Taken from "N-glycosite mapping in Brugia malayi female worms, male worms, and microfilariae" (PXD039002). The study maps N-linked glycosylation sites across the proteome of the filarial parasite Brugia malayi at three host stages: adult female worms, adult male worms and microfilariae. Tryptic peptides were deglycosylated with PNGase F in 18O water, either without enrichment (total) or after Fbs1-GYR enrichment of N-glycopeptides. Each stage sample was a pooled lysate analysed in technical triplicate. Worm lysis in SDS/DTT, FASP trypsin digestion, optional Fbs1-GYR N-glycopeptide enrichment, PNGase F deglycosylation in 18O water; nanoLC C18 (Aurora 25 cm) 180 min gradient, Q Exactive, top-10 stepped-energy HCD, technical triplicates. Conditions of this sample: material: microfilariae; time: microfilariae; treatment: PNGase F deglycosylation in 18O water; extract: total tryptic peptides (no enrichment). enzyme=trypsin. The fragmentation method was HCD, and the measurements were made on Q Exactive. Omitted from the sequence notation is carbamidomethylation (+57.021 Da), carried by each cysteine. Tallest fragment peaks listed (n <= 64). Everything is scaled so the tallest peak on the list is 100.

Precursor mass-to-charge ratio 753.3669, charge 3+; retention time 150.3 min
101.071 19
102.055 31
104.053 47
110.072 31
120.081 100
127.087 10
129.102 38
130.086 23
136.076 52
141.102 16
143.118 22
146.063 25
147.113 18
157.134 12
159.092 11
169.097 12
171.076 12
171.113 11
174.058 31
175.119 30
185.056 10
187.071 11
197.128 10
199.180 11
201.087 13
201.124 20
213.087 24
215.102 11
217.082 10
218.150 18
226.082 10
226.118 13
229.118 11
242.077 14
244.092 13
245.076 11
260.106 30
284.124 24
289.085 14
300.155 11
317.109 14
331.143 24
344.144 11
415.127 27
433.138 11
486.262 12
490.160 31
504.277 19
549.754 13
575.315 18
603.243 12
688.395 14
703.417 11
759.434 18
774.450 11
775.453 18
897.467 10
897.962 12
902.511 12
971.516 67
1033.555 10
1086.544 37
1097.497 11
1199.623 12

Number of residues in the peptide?
It contains 21 residues.

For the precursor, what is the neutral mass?
2257.079 Da; that is (m/z − 1.00728) times 3.

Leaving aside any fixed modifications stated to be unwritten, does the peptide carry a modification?
Yes. On the peptide: acetylation on the N-terminus.

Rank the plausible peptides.
  [Acetyl]-MDSGGIVDELIDPDALASLER [0.99]

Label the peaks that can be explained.
102.055 [E immonium]; 104.053 [M immonium]; 146.063 [a1]; 174.058 [b1]; 175.119 [y1]; 284.124 [internal PDA]; 289.085 [b2]; 300.155 [internal DAL]; 317.109 [internal DSGG]; 344.144 [internal VDE]; 415.127 [b4-H2O]; 433.138 [b4]; 486.262 [y9(2+)]; 490.160 [b5]; 504.277 [y4]; 575.315 [y5]; 603.243 [b6]; 688.395 [y6]; 759.434 [y7]; 971.516 [y9]; 1086.544 [y10]; 1199.623 [y11]

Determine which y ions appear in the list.
y1, y4, y5, y6, y7, y9, y10 and y11.